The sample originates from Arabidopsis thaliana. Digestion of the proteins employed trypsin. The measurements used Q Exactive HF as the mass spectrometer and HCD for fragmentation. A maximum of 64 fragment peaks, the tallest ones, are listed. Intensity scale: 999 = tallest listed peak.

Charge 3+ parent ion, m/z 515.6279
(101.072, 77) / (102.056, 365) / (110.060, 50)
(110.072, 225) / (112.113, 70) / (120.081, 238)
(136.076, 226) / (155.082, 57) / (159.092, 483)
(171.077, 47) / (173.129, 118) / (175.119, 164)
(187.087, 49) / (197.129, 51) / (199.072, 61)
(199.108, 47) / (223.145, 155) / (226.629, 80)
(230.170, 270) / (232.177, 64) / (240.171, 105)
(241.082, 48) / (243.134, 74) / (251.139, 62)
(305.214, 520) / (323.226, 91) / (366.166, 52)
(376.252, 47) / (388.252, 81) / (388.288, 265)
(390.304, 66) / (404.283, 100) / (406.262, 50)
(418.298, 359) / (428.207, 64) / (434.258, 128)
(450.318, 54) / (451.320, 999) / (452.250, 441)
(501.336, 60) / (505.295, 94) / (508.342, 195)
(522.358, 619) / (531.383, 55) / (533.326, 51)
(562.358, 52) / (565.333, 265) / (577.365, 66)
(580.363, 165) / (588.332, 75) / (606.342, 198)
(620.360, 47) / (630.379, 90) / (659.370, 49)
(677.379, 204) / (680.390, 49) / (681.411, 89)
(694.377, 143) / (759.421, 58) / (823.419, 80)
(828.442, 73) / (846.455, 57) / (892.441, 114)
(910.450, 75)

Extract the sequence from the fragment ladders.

With m/z 515.6279 and charge 3+, the precursor has a neutral mass of 1543.862 Da.

Take a proton (1.007) as the start and read the b series from the N-terminus:
b1 452.250: +451.243 = M(+15.99) with the terminal +304.21
b2 565.333: +113.083 = L/I
b3 694.377: +129.044 = E
b4 823.419: +129.042 = E
b5 910.450: +87.031 = S
Difference between MH+ less water and the last b ion: 616.41 = an open gap

That gives [TMTpro]-M[Oxidation]LEES<616.41>; these steps do not settle the rest. I and L are not distinguished.

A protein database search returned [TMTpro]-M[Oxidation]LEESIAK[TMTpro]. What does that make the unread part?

The gap of 616.41 is IAK[TMTpro], calculated 616.423.
Calculated mass 1543.878 Da; observed 1543.862 Da.

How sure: very likely, 90%
Runners-up: [TMTpro]-EATAWTEK[TMTpro] with an M+1 precursor - long shot, 5%
Marked peaks (first sequence):
y(1) +K[TMTpro]	451.320
y(2) +A	522.358
b(1) +[TMTpro]-M[Oxidation]	452.250
b(2) +L	565.333
b(3) +E	694.377
b(4) +E	823.419
b(5) +S	910.450
b(2)-CH4SO	501.336
b(3)-CH4SO	630.379
b(4)-CH4SO	759.421
b(5)-CH4SO	846.455
b(5)-H2O	892.441
imm E	102.056
tag ion	305.214